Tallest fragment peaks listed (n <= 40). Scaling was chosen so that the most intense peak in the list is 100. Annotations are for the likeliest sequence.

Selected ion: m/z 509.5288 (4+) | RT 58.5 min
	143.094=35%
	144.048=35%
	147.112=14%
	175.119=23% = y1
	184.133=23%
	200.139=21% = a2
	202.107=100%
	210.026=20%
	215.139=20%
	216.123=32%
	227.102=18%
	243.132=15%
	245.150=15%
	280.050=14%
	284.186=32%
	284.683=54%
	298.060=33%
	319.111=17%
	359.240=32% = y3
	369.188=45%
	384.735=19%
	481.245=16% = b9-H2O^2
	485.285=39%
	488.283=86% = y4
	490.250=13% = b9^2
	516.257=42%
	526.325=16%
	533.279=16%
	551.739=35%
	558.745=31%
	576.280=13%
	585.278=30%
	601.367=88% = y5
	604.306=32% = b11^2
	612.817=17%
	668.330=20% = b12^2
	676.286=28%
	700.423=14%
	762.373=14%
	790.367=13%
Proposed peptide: NIKHDGNVTLDQVIEIAR
Certainty: 0.90
Modified residues: none; Elemental formula: C87H147N27O29; Theoretical neutral mass: 2034.0858 Da; Share of listed intensity explained: 28%; Cleavages seen: 7 of 17; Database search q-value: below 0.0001; Protein match: 60S ribosomal protein L12 (Esi_0194_0014, D7FPM0); Location: 97-114; Protein's organism: Ectocarpus siliculosus

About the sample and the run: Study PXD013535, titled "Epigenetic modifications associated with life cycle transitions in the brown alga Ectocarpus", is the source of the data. Organism of origin: Ectocarpus siliculosus. The study surveys histone post-translational modifications in the brown alga Ectocarpus by mass spectrometry of gel-purified histones. It combines this census with ChIP-seq and RNA-seq of sporophyte and gametophyte generations to relate histone marks to generation-biased gene expression. The deposited runs are identification runs. The peptides come from proteins digested with trypsin. Fragmentation by HCD; spectra measured on Q Exactive HF-X.